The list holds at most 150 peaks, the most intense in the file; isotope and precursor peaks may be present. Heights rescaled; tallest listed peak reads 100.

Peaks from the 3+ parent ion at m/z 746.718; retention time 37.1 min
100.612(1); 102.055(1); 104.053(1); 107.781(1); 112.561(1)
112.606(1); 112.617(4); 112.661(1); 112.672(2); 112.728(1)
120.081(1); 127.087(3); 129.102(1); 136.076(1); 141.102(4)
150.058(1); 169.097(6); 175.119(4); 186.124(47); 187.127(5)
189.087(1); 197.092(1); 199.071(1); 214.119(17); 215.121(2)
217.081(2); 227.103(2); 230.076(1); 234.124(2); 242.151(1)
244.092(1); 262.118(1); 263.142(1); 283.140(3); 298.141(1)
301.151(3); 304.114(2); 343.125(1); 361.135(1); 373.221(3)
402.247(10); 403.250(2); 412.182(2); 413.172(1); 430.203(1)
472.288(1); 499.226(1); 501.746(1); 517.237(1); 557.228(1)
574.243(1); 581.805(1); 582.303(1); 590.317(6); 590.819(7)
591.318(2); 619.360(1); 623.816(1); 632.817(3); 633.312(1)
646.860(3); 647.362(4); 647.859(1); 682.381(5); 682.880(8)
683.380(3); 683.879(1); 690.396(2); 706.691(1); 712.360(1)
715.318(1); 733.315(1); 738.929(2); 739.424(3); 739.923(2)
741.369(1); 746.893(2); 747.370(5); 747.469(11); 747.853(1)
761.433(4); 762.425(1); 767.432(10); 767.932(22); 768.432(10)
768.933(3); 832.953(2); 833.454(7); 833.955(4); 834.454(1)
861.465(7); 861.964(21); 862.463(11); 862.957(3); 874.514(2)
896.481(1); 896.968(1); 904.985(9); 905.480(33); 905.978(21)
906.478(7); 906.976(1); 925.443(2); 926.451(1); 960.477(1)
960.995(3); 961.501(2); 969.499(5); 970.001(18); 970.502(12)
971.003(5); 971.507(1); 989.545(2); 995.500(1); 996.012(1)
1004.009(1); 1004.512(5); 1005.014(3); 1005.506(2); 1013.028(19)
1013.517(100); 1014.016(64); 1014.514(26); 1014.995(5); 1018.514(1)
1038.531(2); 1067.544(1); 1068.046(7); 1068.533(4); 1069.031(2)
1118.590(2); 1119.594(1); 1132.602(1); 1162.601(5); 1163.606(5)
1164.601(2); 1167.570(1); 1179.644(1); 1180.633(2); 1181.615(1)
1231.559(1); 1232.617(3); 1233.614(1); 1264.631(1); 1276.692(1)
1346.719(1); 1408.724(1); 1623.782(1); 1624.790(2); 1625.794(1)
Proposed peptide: NVSESGMGLAIPFYRVDVQR (confidence 99%)
Modifications: none | Molecular formula: C98H156N28O30S | Calculated mass: 2237.1263 Da | Intensity explained: 32% | Measured neutral mass: 2237.132 Da
Peak assignments:
175.119	y1
402.247	y3
1179.644	y9
590.317	y9^2+
646.860	y10^2+
682.381	y11^2+
738.929	y12^2+
767.432	y13^2+
832.953	y14^2+
861.465	y15^2+
904.985	y16^2+
969.499	y17^2+
1013.028	y18^2+
214.119	b2
301.151	b3
574.243	b6
1162.601	y9-17
581.805	y9-17^2+
1346.719	y11-17
960.995	y17-17^2+
1004.009	y18-18^2+
1004.512	y18-17^2+
197.092	b2-17
283.140	b3-18
412.182	b4-18
413.172	b4-17
557.228	b6-17
186.124	a2
242.151	internal-GLA
304.114	internal-SES
361.135	internal-SESG
102.055	E immonium
104.053	M immonium
120.081	F immonium
136.076	Y immonium
187.127	a2 iso1
215.121	b2 iso1
403.250	y3 iso1
582.303	y9-17^2+ iso1
590.819	y9^2+ iso1
591.318	y9^2+ iso2
647.362	y10^2+ iso1
647.859	y10^2+ iso2
682.880	y11^2+ iso1
683.380	y11^2+ iso2
683.879	y11^2+ iso3
739.424	y12^2+ iso1
739.923	y12^2+ iso2
961.501	y17-17^2+ iso1
1005.014	y18-17^2+ iso1
1163.606	y9-17 iso1
1164.601	y9-17 iso2

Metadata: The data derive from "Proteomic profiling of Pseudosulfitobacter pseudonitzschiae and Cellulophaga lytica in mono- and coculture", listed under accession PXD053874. Species listed for the study: Cellulophaga lytica and Pseudosulfitobacter pseudonitzschiae. Recorded for this sample: material: cells from agar colonies; medium: RMAR agar (1.2% agar). Proteins were cut into peptides with trypsin. Instrument used: Orbitrap Exploris 480. Fragmentation used: HCD.